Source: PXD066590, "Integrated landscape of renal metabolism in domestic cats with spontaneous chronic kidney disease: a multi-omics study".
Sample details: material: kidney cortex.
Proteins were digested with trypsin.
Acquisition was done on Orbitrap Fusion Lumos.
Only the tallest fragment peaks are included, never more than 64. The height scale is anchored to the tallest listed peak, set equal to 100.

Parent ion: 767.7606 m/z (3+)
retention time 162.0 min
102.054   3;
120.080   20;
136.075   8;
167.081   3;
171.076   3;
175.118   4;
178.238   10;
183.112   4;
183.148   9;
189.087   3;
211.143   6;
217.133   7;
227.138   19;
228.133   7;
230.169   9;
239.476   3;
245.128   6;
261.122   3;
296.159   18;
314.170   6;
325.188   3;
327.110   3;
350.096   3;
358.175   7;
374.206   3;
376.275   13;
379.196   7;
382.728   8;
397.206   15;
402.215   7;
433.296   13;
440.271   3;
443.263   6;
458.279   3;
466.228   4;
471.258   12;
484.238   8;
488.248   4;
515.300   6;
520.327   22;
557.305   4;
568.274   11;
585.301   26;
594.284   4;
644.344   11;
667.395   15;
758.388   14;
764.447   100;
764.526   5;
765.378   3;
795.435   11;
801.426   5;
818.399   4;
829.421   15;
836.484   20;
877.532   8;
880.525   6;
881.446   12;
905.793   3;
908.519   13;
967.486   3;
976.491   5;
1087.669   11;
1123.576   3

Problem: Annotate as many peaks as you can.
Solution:
764.447 → y5
585.301 → int PPYLN
520.327 → y3
120.080 → imm. F
836.484 → y13(2+)
227.138 → b2
296.159 → b3-18
397.206 → b4-18
667.395 → y4
433.296 → y2
376.275 → y1
471.258 → int PPYL
1087.669 → y8
230.169 → tag ion
183.148 → int PI-28
136.075 → imm. Y
484.238 → b5-18
382.728 → y5(2+)
877.532 → y6
217.133 → int PF-28
358.175 → int PPY
228.133 → int LN
314.170 → b3
211.143 → int PI
245.128 → int PF
488.248 → int PYLN
374.206 → int PYL
189.087 → int ST
261.122 → int PY
171.076 → int ST-18
325.188 → int LNP

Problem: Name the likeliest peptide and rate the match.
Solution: (ac)-ALSTSQPPYLNPIIPFSGK(tmt)
Posterior probability: 0.99
Alternatives: none found

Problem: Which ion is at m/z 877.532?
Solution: m/z 877.532 is due to y6, that is, the last 6 residues (IPFSGK), charge 1+.

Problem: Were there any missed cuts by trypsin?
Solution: Count: 0.